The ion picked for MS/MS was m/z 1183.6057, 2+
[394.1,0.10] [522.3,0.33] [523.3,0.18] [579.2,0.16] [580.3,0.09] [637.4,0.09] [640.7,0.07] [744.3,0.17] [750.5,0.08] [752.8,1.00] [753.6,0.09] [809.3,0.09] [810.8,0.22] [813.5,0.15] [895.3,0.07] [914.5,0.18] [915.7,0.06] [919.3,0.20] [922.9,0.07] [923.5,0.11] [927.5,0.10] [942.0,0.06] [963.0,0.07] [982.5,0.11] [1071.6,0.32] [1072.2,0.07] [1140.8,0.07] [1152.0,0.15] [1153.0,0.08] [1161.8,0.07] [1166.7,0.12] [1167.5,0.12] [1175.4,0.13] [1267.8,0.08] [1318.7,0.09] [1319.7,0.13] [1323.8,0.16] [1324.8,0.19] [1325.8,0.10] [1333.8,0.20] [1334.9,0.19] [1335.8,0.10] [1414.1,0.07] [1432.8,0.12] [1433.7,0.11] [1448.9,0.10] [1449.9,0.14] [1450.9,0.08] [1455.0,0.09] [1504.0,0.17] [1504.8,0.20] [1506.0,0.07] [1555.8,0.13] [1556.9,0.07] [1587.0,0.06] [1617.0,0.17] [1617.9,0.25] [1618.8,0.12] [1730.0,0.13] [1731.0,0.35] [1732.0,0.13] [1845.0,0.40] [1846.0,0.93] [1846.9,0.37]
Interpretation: [Gln->pyro-Glu]-QNPAQGPLEDRENALLDYVLK - very strong
Formula: C104H164N28O35
Theoretical neutral mass: 2365.1914 Da
Precursor error: +2.3 ppm
Backbone bonds with an ion: 9 of 20
Observed mass: 2365.197 Da
Residues the ladder does not order: Q1-A4, Q5-G6, P7-E9, R11-E12, D17-K21
Ion assignments:
752.8 b14++
1845.0 y16 or b17
522.3 b5 or y4
1333.8 y11
1504.8 b14 M+1
1334.9 y11 M+1
1617.0 b15
1504.0 b14
579.2 b6
1730.0 b16
1432.8 b13
1433.7 b13 M+1
1448.9 y12
394.1 b4
637.4 y5
1318.7 b12
750.5 y6
1161.8 a11

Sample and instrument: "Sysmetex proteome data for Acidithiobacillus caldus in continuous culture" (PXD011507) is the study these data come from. Sample species: Acidithiobacillus caldus. The sample: strain: DSM 8584; genome: GCF_000175575.2; setting: axenic continuous culture, 38 °C; medium: Mackintosh basal salt medium with 5 mM potassium tetrathionate, pH 2.0. Protease: trypsin. Run on LTQ Orbitrap Elite, fragmented with CID. Expect fragment mass errors of up to 0.5 m/z.